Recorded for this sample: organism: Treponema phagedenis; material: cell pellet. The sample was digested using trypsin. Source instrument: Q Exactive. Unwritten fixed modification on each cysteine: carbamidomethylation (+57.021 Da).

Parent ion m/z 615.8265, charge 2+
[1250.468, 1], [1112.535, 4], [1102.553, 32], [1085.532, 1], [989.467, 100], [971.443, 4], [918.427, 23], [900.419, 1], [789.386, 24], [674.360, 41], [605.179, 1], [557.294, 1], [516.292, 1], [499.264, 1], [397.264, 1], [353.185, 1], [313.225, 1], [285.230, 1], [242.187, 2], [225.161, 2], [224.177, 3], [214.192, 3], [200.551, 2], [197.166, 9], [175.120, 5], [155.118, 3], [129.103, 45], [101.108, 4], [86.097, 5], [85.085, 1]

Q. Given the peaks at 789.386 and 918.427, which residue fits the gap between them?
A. The distance between the peaks is 129.041, which fits the residue mass of glutamate (E), 129.043.

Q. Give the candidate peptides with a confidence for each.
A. KIAEDGTNNIR, 99%

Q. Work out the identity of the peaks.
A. y(9)+ at 989.467, y(6)+ at 674.360, y(10)+ at 1102.553, y(7)+ at 789.386, y(8)+ at 918.427, immonium L/I at 86.097, y(1)+ at 175.120, a(1)+ at 101.108, a(2)+ at 214.192, b(2)-H2O+ at 224.177, b(2)+ at 242.187, b(2)-NH3+ at 225.161, b(5)+ at 557.294, y(10)-NH3+ at 1085.532, y(8)-H2O+ at 900.419, y(4)+ at 516.292, y(4)-NH3+ at 499.264, a(3)+ at 285.230, b(3)+ at 313.225

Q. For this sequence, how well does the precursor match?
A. Using the theoretical m/z of 615.8255, one obtains an error of +1.7 ppm.

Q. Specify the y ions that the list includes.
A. y1, y4, y6, y7, y8, y9 and y10.

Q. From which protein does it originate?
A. Small ribosomal subunit protein uS8 (rpsH, A0A0B7GXN3, Treponema phagedenis), residues 51 to 61.